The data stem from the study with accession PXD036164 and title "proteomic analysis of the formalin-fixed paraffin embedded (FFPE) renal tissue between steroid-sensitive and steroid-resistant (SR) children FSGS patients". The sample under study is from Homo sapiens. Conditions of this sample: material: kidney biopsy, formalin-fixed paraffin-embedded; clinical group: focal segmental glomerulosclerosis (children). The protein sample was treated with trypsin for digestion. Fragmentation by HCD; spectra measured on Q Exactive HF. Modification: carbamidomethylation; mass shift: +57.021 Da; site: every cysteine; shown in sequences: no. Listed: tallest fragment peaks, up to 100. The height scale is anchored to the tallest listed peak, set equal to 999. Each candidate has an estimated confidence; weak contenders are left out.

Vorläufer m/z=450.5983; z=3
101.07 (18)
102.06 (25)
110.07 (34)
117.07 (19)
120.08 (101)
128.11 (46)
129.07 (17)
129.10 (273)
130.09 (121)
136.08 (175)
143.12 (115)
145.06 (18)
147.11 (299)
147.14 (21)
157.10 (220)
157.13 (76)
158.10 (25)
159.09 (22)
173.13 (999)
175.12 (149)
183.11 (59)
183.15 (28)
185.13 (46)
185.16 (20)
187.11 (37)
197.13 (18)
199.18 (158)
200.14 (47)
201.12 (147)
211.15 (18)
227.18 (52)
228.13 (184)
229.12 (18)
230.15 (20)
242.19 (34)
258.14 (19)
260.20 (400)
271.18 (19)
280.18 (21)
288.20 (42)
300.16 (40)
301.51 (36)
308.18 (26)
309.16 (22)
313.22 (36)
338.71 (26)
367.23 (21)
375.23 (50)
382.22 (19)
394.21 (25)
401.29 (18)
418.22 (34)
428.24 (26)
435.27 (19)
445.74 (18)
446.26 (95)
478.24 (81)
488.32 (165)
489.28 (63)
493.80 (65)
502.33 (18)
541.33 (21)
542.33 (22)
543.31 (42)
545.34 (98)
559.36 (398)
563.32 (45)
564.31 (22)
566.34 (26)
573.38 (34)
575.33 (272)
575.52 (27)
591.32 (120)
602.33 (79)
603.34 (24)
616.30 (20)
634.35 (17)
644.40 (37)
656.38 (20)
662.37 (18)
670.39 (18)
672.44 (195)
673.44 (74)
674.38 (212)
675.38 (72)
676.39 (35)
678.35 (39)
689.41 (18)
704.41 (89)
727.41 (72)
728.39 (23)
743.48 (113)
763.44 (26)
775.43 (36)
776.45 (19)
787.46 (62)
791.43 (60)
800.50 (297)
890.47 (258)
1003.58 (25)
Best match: SLYGK[Methyl]DLIADLK
Certainty: strong, 85%
Alternatives: none close
Formula: C62H104N14O19
Theoretical neutral mass: 1348.7602 Da
Error: +9.5 ppm
Matched intensity: 55%
Backbone bonds with an ion: 9 of 11
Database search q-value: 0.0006
Protein: Annexin A6 (ANXA6, P08133)
Protein's organism: Homo sapiens
Neutral mass: 1348.773 Da
Peaks accounted for: 129.10 y1-H2O | 130.09 y1-NH3 | 136.08 imm(Y) | 147.11 y1 | 157.13 int IA-CO | 173.13 a2 | 183.11 b2-H2O | 185.13 int IA | 199.18 int LI-CO | 200.14 int GK[Methyl] | 201.12 b2 | 227.18 int LI | 229.12 int DL | 260.20 y2 | 280.18 y5++ | 300.16 int IAD | 375.23 y3 | 428.24 y4-H2O | 446.26 y4 | 478.24 int YGK[Methyl]D | 493.80 y9++ | 541.33 y5-H2O | 542.33 y5-NH3 | 559.36 y5 | 563.32 b5 | 566.34 y10-H2O++ | 575.33 y10++ | 602.33 b11++ | 672.44 y6 | 678.35 b6 | 763.44 a7 | 787.46 y7 | 791.43 b7